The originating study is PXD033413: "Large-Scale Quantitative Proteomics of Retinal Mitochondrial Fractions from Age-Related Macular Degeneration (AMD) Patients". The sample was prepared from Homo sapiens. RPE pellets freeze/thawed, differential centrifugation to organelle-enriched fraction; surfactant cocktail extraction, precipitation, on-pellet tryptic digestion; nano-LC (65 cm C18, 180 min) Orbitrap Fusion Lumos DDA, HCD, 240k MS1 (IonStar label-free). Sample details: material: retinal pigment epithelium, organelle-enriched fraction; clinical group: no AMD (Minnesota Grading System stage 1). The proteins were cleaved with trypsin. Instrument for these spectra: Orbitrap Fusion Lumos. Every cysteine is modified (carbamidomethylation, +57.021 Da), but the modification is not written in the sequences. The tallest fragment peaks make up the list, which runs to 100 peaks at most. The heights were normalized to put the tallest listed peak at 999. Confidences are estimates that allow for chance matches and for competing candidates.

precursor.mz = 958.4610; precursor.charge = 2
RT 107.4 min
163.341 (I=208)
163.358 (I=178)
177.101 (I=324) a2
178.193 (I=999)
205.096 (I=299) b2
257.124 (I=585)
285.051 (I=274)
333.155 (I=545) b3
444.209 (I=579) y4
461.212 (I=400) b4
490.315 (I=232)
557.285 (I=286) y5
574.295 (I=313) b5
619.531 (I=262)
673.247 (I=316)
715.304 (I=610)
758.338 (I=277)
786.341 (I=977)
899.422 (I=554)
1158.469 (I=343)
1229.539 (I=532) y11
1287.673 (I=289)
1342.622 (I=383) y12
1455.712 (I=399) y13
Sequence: GFQQILAGEYDHLPEQA
Confidence: high
Modifications: none
Calculated monoisotopic mass: 1914.9112 Da
Precursor mass error: -2.0 ppm
Explained intensity: 40%
Cleavages seen: 7 of 16
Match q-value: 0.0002
Protein's organism: Homo sapiens